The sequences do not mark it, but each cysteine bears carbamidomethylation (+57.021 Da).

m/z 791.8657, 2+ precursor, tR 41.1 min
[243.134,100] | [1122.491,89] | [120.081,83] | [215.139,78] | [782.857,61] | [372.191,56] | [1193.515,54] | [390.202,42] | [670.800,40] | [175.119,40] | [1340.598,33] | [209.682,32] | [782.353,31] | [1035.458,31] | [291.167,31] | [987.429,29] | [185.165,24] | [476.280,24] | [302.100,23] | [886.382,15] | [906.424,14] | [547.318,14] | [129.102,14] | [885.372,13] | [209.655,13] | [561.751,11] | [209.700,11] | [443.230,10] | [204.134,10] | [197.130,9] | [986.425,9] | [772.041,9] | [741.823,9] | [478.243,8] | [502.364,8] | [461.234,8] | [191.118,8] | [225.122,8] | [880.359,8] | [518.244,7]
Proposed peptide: ELFASEDDEAGKSGK - 99%
PTMs: none
Formula: C66H103N17O28
Explained intensity: 73%
Cleavages seen: 9 of 14
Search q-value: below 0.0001
Precursor neutral mass: 1581.717 Da
Stretches of unproven order: E1-L2, D7-E9, G11-K12, G14-K15
Peak annotations:
ion	m/z
b2	243.134
y11	1122.491
immonium F	120.081
a2	215.139
parent-H2O^2+	782.857
b3-H2O	372.191
y12	1193.515
b3	390.202
y13^2+	670.800
y13	1340.598
y10	1035.458
y3	291.167
y5	476.280
y9	906.424
y6	547.318
y1-H2O	129.102
y11^2+	561.751
b4-H2O	443.230
y2	204.134
b4	461.234
b2-H2O	225.122

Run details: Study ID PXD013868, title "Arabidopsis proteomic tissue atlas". The sample was prepared from Arabidopsis thaliana. Conditions of this sample: strain: Columbia-0; genotype: wild type. The proteins were cleaved with trypsin. Instrument: Q Exactive HF (fragmentation by HCD).